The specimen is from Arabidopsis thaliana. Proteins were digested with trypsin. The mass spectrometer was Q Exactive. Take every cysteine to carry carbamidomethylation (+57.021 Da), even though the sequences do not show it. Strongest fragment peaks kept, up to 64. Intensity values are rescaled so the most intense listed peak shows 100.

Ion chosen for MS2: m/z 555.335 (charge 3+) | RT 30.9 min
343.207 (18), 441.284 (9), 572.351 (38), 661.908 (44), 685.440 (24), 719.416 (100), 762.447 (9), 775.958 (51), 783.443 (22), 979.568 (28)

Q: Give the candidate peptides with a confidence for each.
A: LLDGIRDPVITKPAR, very high

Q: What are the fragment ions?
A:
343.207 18 y3
441.284 9 y8^2
572.351 38 y5
661.908 44 y12^2
685.440 24 y6
719.416 100 y13^2
762.447 9 ?
775.958 51 y14^2
783.443 22 b7
979.568 28 b9

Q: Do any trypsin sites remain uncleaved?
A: Cleavage did not occur after R6; the total is 1.

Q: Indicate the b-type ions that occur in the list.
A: b7 and b9.